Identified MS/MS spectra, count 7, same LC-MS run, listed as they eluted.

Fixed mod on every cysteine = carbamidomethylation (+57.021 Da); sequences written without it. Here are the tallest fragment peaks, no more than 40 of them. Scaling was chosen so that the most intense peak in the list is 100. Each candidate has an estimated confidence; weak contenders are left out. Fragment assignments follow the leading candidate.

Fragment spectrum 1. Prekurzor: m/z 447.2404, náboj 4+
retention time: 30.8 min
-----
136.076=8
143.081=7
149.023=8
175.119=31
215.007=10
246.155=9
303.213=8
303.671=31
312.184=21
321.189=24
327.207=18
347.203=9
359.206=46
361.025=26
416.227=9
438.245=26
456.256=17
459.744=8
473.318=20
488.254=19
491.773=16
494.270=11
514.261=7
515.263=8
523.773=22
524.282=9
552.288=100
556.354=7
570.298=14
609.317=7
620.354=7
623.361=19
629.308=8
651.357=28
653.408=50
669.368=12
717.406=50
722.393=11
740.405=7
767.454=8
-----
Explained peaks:
y1	175.12
y2	303.21
y4	473.32
y5	620.35
y6	717.41
y6 2+	359.21
y7 2+	416.23
y8 2+	459.74
y9 2+	488.25
y10 2+	523.77
b4	456.26
b5	570.30
b6	669.37
b7	740.41
y5-CH4SO	556.35
y6-CH4SO	653.41
y6-CH4SO 2+	327.21
y7-CH4SO	767.45
y10-CH4SO 2+	491.77
y10-NH3 2+	515.26
b4-H2O	438.25
b5-H2O	552.29
b6-H2O	651.36
b7-H2O	722.39
internal-AA	143.08
Top hit: EGLRNVAAGSNPM(ox)GIKR
Confidence in the match: near certain, 99%
Mass error: +0.5 ppm | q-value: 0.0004

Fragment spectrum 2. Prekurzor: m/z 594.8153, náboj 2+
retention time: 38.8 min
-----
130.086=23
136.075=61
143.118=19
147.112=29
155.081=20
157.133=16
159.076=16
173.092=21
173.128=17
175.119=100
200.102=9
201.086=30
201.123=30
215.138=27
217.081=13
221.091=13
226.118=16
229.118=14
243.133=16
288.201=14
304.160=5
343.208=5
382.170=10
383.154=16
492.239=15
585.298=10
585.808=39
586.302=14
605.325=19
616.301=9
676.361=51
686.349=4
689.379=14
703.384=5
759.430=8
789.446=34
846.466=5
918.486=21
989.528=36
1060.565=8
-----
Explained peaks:
y1	175.12
y2	304.16
y4	492.24
y5	605.33
y6	676.36
y7	789.45
y8	918.49
y9	989.53
y10	1060.57
b2	200.10
b4-H2O	382.17
b4-NH3	383.15
parent-H2O 2+	585.81
parent-NH3 2+	586.30
internal-AE-CO	173.09
internal-AE	201.09
internal-IT	215.14
internal-SE	217.08
internal-EI	243.13
Top hit: QAAEIAITSER
Confidence in the match: near certain, 99%
Mass error: +1.2 ppm | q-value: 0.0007

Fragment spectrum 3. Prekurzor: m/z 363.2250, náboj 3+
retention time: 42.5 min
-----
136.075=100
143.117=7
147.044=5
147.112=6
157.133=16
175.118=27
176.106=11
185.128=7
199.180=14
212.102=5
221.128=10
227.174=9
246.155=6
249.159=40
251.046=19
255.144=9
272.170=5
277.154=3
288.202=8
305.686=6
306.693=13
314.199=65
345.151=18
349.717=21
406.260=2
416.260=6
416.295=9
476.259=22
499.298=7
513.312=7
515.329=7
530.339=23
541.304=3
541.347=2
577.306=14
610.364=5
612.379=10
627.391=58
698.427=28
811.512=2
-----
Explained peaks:
y1	175.12
y2	288.20
y3	416.30
y4	530.34
y5	627.39
y5 2+	314.20
y6	698.43
y6 2+	349.72
y7	811.51
y7 2+	406.26
b2	277.15
y4-NH3	513.31
y5-NH3	610.36
y5-NH3 2+	305.69
a2	249.16
internal-IA-CO	157.13
internal-IA	185.13
internal-II-CO	199.18
internal-PN	212.10
internal-II	227.17
immonium Y	136.08
Top hit: YIIAPNKLR
Confidence in the match: near certain, 99%
Mass error: -1.6 ppm | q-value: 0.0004

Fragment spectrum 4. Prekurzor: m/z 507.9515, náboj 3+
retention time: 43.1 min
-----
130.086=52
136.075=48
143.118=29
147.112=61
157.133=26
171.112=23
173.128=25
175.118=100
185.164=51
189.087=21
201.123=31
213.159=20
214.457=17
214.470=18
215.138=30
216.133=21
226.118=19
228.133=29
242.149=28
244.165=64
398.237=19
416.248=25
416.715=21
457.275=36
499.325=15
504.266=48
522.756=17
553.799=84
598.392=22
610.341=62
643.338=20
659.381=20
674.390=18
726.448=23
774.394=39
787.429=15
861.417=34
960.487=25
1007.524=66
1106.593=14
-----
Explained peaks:
y1	147.11
y9	1007.52
y9 2+	504.27
y10	1106.59
y10 2+	553.80
y11 2+	610.34
y12 2+	674.39
b4	416.25
b8	787.43
y1-NH3	130.09
y7-NH3 2+	416.72
b4-H2O	398.24
Top hit: SSKLVSANRLFGDK
Confidence in the match: very likely, 90%
Mass error: +1.0 ppm | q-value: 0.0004

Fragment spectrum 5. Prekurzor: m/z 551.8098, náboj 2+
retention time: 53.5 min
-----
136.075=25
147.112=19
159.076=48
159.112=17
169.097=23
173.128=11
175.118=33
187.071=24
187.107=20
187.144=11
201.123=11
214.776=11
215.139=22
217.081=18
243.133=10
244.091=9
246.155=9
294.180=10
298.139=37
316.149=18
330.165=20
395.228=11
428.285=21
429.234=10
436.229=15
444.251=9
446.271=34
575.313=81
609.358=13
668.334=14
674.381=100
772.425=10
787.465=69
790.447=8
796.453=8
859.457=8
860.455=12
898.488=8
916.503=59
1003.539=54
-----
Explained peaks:
y1	175.12
y2	246.16
y4	446.27
y5	575.31
y6	674.38
y7	787.47
y8	916.50
y9	1003.54
b2	187.11
b3	316.15
b4	429.23
y8-H2O	898.49
b2-H2O	169.10
b3-H2O	298.14
a2	159.11
internal-SL-CO	173.13
internal-SL	201.12
internal-EL-CO	215.14
internal-SE	217.08
internal-EL	243.13
internal-SEL	330.17
Top hit: VSELVESLAR
Confidence in the match: near certain, 99%
Mass error: +1.9 ppm | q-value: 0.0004

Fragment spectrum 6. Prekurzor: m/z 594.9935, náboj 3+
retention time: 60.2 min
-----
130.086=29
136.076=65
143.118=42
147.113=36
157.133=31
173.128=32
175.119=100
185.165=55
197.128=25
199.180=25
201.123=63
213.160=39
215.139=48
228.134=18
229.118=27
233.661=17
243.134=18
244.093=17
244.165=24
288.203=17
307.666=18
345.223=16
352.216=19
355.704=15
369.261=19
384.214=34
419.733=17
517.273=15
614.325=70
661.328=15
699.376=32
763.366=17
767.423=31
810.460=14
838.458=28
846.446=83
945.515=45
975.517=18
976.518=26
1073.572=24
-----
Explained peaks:
y6	699.38
y7	846.45
y8	945.52
y10	1073.57
b3	369.26
b4 2+	233.66
b6 2+	355.70
b7	767.42
b7 2+	384.21
b8	838.46
b8 2+	419.73
y2-H2O	244.09
a8	810.46
internal-GAV	228.13
Top hit: LRVPPM(ox)GAVFLRPAQD
Confidence in the match: very likely, 90%
Mass error: -1.3 ppm | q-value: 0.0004

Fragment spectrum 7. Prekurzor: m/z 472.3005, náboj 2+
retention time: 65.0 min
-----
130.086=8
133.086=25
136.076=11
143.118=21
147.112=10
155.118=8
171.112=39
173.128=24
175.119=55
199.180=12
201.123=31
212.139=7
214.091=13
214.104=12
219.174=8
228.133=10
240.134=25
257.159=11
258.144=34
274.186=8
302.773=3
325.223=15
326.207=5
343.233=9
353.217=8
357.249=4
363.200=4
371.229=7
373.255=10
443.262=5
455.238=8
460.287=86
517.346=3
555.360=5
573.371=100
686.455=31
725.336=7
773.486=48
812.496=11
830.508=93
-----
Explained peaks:
y1	175.12
y2	274.19
y3	373.26
y4	460.29
y5	573.37
y6	686.46
y7	773.49
y8	830.51
b2	171.11
b3	258.14
b4	371.23
y2-NH3	257.16
y4-NH3	443.26
y5-H2O	555.36
y8-H2O	812.50
b3-H2O	240.13
b4-H2O	353.22
a2	143.12
a4	343.23
internal-SL-CO	173.13
internal-SL	201.12
Top hit: LGSLLSVVR
Confidence in the match: near certain, 99%
Mass error: +0.2 ppm | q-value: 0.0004

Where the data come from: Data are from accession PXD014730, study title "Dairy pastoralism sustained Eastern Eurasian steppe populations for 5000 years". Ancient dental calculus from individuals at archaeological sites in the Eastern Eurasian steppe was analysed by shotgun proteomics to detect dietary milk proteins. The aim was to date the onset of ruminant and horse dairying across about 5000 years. Sample details: organism: Homo sapiens (ancient); material: dental calculus; extract: demineralized, SP3 protein extraction. Protease used: trypsin. MS instrument: Q Exactive.